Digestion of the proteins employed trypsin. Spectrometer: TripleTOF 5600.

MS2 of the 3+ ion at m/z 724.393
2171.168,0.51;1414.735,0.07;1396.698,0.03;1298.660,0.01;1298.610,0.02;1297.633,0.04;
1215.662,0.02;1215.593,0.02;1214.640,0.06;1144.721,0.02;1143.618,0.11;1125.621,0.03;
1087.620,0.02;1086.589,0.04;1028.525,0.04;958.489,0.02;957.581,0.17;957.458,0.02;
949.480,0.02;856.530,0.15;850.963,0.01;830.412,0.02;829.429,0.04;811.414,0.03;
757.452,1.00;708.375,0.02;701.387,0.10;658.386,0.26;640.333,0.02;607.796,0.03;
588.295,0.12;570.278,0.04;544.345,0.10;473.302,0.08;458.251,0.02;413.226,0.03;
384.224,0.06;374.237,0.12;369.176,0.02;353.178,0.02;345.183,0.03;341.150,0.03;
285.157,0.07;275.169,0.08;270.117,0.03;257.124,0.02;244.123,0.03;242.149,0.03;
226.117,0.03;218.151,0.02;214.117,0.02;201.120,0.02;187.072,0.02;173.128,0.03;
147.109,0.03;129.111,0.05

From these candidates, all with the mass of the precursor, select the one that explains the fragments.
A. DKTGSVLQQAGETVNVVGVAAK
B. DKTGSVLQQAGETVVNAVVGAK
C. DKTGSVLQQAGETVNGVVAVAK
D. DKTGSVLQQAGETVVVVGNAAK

DKTGSVLQQAGETVVNAVVGAK (B).

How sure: 99%
Fragment assignments: 147.109 y1, 187.072 internal GE, 201.120 y2-NH3, 214.117 internal VN, 218.151 y2, 226.117 b2-H2O, 242.149 internal LQ, 244.123 b2, 257.124 internal QQ, 275.169 y3, 345.183 b3, 374.237 y4, 384.224 internal VVNA, 473.302 y5, 544.345 y6, 570.278 b6-H2O, 588.295 b6, 607.796 b12(2+), 658.386 y7, 701.387 b7, 757.452 y8, 811.414 b8-H2O, 829.429 b8, 856.530 y9, 957.581 y10, 1028.525 b10, 1086.589 y11, 1125.621 y12-H2O, 1143.618 y12, 1297.633 b13-H2O, 1298.610 b13-NH3, 1396.698 b14-H2O, 1414.735 b14